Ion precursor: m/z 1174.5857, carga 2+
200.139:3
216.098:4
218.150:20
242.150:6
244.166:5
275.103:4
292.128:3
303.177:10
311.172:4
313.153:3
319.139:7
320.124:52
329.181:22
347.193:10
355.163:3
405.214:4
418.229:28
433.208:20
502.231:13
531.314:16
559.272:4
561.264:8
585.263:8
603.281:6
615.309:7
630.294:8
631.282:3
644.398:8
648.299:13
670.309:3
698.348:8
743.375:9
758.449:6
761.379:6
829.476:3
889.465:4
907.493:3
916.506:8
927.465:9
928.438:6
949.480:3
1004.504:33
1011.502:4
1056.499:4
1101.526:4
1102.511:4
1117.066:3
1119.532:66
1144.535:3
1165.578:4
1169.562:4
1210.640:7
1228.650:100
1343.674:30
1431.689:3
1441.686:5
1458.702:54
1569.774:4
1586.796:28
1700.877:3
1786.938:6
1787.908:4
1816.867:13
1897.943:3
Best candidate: N(deam)GFIQSLKDDPSQSANLLAEAK with an M+1 precursor, probability 90%
Modified residues: deamidation on N1
Chemical formula: C101H163N27O37
Explained intensity: 83%
Protein's organism: Staphylococcus aureus
Precursor neutral mass: 2347.157 Da (M+1 peak)
Annotation:
218.15,y(2)
347.19,y(3)
418.23,y(4)
531.31,y(5)
644.40,y(6)
758.45,y(7)
829.48,y(8)
916.51,y(9)
1228.65,y(12)
1343.67,y(13)
1458.70,y(14)
1586.80,y(15)
320.12,b(3)
433.21,b(4)
561.26,b(5)
648.30,b(6)
761.38,b(7)
1004.50,b(9)
1119.53,b(10)
1431.69,b(13)
1816.87,b(17)
200.14,y(2)-H2O
329.18,y(3)-H2O
1210.64,y(12)-H2O
1441.69,y(14)-NH3
1569.77,y(15)-NH3
1897.94,y(18)-NH3
949.48,y(18)-NH3++
630.29,b(6)-H2O
743.38,b(7)-H2O
1101.53,b(10)-H2O
1102.51,b(10)-NH3
292.13,a(3)
405.21,a(4)
1165.58,parent-NH3++
216.10,internal-QS
242.15,internal-IQ
313.15,internal-PSQ
585.26,internal-PSQSAN

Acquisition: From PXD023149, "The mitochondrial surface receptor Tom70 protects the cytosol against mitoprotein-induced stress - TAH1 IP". This sample is of Saccharomyces cerevisiae origin. Experimental condition: material: cell lysate; extract: GFP-Trap immunoprecipitate. Peptides were generated by digestion with trypsin. Data were collected on Q Exactive HF. Fragment peaks have been charge-reduced to 1+ wherever their charge could be determined.